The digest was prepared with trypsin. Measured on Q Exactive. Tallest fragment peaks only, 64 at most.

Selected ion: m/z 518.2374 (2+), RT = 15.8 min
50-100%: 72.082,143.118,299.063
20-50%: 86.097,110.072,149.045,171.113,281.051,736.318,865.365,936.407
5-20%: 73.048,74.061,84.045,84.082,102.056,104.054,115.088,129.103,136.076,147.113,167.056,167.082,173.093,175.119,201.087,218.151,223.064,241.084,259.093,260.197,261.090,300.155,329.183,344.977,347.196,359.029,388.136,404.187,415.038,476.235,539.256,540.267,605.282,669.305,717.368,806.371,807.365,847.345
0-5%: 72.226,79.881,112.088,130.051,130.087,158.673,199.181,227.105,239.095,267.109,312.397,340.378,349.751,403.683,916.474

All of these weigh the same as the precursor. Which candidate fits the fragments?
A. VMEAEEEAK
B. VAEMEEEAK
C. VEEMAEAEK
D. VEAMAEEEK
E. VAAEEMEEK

Chosen: B (VAEMEEEAK).

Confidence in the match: very strong
Peaks accounted for: 72.082 = immonium V, 143.118 = a2, 171.113 = b2, 936.407 = y8, 865.365 = y7, 736.318 = y6, 129.103 = y1-H2O, 218.151 = y2, 102.056 = immonium E, 147.113 = y1, 84.045 = immonium E-H2O, 84.082 = immonium K-NH3, 605.282 = y5, 847.345 = y7-H2O, 347.196 = y3, 259.093 = internal EE, 201.087 = internal AE, 300.155 = b3, 241.084 = internal EE-H2O, 329.183 = y3-H2O, 476.235 = y4, 173.093 = internal AE-CO, 104.054 = immonium M, 388.136 = internal EEE, 261.090 = internal EM, 130.087 = y1-NH3